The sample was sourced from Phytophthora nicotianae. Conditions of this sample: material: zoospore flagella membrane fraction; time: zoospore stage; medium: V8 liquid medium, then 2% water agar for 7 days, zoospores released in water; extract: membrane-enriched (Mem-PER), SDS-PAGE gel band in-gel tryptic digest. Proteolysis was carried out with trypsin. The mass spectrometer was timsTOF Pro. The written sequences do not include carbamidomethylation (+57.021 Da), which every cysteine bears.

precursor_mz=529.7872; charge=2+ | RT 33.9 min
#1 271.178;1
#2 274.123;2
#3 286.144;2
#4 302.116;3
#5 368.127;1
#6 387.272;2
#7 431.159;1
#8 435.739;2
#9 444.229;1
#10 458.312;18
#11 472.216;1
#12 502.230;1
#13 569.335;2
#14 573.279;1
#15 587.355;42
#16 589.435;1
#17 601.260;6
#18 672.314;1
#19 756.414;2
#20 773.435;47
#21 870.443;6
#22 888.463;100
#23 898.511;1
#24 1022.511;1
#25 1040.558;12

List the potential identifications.
  GIDWEAVLR (confidence 99%)

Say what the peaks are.
y2-NH3 at 271.178, b3 at 286.144, DW internal at 302.116, y3 at 387.272, DWE internal at 431.159, a4 at 444.229, y4 at 458.312, b4 at 472.216, y5-H2O at 569.335, y5 at 587.355, b5 at 601.260, b6 at 672.314, y6-NH3 at 756.414, y6 at 773.435, y7-H2O at 870.443, y7 at 888.463

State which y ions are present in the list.
y3, y4, y5, y6 and y7.